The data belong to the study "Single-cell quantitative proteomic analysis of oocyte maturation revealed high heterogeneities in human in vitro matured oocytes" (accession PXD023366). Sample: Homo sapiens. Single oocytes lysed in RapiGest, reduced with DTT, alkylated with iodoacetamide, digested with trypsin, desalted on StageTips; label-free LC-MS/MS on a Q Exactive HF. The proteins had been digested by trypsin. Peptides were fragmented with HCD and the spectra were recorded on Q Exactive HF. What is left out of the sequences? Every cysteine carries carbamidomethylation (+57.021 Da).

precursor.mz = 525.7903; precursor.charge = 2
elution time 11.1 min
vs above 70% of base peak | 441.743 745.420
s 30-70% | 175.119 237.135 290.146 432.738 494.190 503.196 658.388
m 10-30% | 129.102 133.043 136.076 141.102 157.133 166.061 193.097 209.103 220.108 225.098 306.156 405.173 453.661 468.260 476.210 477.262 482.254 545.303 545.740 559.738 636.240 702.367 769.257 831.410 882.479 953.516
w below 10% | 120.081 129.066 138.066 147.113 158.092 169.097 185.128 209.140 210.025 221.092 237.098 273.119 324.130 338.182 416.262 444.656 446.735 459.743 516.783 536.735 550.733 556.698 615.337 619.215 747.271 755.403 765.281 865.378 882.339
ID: PAHSLEQLR [99%]
Mods: none
Molecular formula: C45H75N15O14
Explained intensity: 39%
Source protein: Oocyte-expressed protein homolog (OOEP, A6NGQ2)
Species: Homo sapiens
Neutral mass: 1049.566 Da
Peptide ends: one end was not made by the enzyme
Stretches of unproven order: Q7-L8
Identified fragments: 745.420 is y(6), 441.743 is y(7)^2+, 175.119 is y(1), 432.738 is y(7)-H2O^2+, 658.388 is y(5), 882.479 is y(7), 141.102 is a(2), 468.260 is y(8)-H2O^2+, 306.156 is b(3), 953.516 is y(8), 545.303 is y(4), 477.262 is y(8)^2+, 416.262 is y(3), 158.092 is y(1)-NH3, 516.783 is parent-H2O^2+, 169.097 is b(2), 338.182 is internal HSL